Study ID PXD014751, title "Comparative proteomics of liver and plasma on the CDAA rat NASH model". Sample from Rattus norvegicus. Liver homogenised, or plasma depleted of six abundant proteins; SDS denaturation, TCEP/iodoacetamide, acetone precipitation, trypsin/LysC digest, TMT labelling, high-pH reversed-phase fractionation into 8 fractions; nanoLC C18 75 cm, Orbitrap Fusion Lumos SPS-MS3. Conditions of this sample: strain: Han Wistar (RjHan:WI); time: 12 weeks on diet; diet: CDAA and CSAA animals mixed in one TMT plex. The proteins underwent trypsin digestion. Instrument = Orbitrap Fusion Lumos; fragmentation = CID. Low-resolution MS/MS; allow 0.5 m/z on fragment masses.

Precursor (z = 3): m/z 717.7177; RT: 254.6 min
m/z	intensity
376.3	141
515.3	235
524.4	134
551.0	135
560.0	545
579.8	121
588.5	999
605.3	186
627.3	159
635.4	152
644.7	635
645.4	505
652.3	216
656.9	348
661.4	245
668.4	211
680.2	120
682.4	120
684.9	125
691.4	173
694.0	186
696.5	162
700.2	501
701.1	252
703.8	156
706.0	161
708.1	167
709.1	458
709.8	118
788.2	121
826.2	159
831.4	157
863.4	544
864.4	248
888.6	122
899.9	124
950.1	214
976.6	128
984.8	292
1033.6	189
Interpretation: [TMT6plex]-LIDM[Oxidation]LSEAGLPVIEATSF
Match confidence: tentative
Ions assigned: 588.5 -> b9^2+, 644.7 -> b10^2+, 560.0 -> b8^2+, 863.4 -> y8, 864.4 -> y8 13C, 950.1 -> b16^2+, 1033.6 -> y10, 831.4 -> b5, 976.6 -> y9, 899.9 -> b15^2+